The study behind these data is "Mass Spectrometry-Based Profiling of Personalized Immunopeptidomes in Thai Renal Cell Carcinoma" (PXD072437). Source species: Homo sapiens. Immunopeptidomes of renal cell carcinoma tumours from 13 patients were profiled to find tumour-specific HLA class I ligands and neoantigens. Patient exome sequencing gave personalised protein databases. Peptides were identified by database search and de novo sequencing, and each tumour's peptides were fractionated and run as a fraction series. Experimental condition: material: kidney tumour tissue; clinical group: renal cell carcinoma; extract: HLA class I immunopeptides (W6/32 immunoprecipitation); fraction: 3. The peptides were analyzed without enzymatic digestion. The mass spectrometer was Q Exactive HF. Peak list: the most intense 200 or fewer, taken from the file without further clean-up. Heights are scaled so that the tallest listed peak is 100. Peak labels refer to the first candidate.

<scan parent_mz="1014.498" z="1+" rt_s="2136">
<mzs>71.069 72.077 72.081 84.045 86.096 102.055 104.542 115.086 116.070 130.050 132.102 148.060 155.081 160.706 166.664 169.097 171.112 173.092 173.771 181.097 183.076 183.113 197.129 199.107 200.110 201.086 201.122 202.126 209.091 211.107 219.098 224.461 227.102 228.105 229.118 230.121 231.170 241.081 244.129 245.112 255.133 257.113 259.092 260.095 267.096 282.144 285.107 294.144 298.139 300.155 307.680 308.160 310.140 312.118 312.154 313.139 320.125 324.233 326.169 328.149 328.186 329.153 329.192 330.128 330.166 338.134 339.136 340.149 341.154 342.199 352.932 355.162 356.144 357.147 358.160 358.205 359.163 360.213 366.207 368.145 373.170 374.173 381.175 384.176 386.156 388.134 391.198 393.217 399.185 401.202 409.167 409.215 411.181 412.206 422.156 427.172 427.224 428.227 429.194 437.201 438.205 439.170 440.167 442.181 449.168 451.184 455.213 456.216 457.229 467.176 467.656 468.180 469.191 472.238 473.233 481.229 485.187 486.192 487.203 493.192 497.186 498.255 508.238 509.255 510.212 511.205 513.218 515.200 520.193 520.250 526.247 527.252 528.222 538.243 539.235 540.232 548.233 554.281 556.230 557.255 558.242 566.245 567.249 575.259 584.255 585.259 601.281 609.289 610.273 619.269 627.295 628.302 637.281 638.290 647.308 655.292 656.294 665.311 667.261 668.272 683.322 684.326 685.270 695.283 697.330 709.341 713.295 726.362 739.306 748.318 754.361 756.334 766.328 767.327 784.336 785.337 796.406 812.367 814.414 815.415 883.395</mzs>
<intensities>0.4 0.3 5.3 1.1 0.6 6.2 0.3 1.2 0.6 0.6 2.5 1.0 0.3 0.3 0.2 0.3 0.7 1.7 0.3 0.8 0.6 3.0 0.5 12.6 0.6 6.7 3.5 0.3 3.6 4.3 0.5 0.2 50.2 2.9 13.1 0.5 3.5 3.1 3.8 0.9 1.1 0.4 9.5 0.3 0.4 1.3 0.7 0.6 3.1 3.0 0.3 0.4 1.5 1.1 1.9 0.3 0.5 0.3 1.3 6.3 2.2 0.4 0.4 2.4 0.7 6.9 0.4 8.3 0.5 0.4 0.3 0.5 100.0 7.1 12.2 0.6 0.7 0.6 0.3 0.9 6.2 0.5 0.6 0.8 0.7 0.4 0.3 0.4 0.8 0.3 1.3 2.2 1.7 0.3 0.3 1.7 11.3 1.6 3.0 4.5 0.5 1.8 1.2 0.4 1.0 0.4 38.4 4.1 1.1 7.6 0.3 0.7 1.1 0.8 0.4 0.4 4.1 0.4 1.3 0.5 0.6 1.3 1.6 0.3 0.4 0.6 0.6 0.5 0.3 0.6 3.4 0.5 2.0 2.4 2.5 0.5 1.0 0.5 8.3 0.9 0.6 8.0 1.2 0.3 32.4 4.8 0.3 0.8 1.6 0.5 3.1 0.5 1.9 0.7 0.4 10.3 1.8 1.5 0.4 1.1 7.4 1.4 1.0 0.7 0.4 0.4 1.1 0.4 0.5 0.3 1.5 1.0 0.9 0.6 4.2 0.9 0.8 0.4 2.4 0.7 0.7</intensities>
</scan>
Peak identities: b3+ at 356.144; EP internal at 227.102; b4+ at 455.213; b5+ at 584.255; VE internal at 229.118; EP-CO internal at 199.107; VEE internal at 358.160; b2+ at 259.092; VEE-H2O internal at 340.149; b5-H2O+ at 566.245; b3+ isotope at 357.147; EA internal at 201.086; a3+ at 328.149; a1+ at 102.055; imm(V) at 72.081; b5+ isotope at 585.259; b4-H2O+ at 437.201; VE-H2O internal at 211.107; b7+ at 784.336; b4+ isotope at 456.216; EP-H2O internal at 209.091; VE-CO internal at 201.122; y2+ at 231.170; PVEEA internal at 526.247; EAV internal at 300.155; VEEA internal at 429.194; EP internal isotope at 228.105; y1+ at 132.102; EEA internal at 330.128; EA-CO internal at 173.092; EAV-H2O internal at 282.144; EPV internal at 326.169; b5-H2O+ isotope at 567.249; EEA-H2O internal at 312.118; b6+ at 713.295; imm(E-H2O) at 84.045; a7+ at 756.334; b7-H2O+ at 766.328; b7+ isotope at 785.337; AV internal at 171.112; b8+ at 883.395; b6-H2O+ at 695.283; VEE internal isotope at 359.163; imm(L/I) at 86.096; EP-CO internal isotope at 200.110; b7-H2O+ isotope at 767.327; EA-H2O internal at 183.076; VE internal isotope at 230.121; PV internal at 197.129; b4-H2O+ isotope at 438.205; VEE-H2O internal isotope at 341.154; PVEEA internal isotope at 527.252; a3+ isotope at 329.153; EPV-H2O internal at 308.160; b2+ isotope at 260.095; VE-CO internal isotope at 202.126
Match: EEPVEEAVI
Assignment confidence: secure, 99%
Mods: none; Elemental formula: C44H71N9O18; Monoisotopic mass: 1013.4917 Da; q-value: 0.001; Residues the ladder does not order: none